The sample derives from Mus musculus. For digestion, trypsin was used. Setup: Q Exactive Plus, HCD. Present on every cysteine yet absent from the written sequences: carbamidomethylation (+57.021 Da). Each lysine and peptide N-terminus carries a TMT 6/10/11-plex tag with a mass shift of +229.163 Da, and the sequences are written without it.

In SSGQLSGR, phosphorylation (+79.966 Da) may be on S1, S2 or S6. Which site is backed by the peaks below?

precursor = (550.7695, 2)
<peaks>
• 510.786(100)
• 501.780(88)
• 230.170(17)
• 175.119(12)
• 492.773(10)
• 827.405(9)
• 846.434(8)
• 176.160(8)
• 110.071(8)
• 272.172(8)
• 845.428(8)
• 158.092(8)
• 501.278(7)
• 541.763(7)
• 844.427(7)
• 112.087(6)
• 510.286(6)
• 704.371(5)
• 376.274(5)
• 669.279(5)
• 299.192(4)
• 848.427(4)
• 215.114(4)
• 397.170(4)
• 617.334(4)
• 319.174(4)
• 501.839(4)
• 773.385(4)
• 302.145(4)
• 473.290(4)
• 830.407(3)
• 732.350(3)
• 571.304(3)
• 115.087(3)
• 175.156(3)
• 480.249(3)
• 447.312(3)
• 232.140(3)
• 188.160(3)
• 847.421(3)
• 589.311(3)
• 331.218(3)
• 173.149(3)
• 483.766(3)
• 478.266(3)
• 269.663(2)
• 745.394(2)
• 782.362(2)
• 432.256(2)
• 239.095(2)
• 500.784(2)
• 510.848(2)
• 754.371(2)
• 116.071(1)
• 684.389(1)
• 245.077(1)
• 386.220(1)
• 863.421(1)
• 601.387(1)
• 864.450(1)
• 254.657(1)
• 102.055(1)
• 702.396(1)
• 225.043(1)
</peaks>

What is seen for b1 at 397.170 and y7 at 704.371 fits S1 and does not fit S2. S1 accounts for b1 at 397.170, b4 at 669.279 and y7 at 704.371, which S6 cannot do. Answer: S1 (S(ph)SGQLSGR).

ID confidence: 99%
Assignments:
* 112.09 = imm(R-NH3)
* 158.09 = y1-NH3
* 175.12 = y1
* 215.11 = y2-NH3
* 230.17 = cleaved tag
* 232.14 = y2
* 302.15 = y3-NH3
* 319.17 = y3
* 386.22 = b2-H3PO4
* 397.17 = b1
* 432.26 = y4
* 501.78 = parent-H3PO4++
* 541.76 = parent-H2O++
* 571.30 = b4-H3PO4
* 617.33 = y6
* 669.28 = b4
* 684.39 = b5-H3PO4
* 704.37 = y7
* 754.37 = a5
* 782.36 = b5